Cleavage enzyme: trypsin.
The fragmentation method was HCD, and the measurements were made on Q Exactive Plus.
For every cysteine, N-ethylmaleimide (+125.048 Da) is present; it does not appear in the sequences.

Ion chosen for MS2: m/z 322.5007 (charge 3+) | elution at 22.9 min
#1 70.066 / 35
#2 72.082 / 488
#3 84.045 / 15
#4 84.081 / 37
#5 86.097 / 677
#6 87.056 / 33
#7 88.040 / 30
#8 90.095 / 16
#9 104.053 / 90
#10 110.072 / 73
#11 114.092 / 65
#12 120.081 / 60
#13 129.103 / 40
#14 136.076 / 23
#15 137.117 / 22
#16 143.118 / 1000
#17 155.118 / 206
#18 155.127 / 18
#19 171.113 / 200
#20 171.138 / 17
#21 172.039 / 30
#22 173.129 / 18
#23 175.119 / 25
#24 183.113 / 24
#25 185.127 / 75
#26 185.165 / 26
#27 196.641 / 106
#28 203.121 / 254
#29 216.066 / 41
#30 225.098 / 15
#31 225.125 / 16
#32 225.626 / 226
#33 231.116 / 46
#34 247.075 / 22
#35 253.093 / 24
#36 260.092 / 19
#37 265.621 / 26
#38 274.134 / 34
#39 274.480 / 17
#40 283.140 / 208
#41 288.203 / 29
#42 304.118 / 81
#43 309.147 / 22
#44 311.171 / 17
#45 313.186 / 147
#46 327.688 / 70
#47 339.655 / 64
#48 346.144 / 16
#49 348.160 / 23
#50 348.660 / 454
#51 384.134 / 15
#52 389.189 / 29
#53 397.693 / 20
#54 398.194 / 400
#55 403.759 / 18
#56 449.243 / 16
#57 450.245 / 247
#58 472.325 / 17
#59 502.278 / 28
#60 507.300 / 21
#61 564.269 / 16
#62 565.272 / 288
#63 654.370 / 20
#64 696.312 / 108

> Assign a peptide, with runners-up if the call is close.
GLVMDHGAR(+10)
P(correct): 99%

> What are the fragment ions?
185.127 y1, 313.186 y3, 450.245 y4, 225.626 y4++, 565.272 y5, 283.140 y5++, 696.312 y6, 348.660 y6++, 398.194 y7++, 171.113 b2, 274.134 y5-H2O++, 339.655 y6-H2O++, 389.189 y7-H2O++, 143.118 a2, 203.121 int(VM-CO), 225.098 int(DH-CO), 231.116 int(VM), 247.075 int(MD), 253.093 int(DH), 346.144 int(VMD), 384.134 int(MDH), 72.082 Imm-V, 86.097 Imm-L/I, 88.040 Imm-D, 104.053 Imm-M, 110.072 Imm-H

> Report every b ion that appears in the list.
b2.

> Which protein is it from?
Chaperonin containing TCP1 subunit 6 (CCT6, Q9VXQ5), residues 211 to 219.

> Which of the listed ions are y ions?
y1, y3, y4, y5, y6 and y7.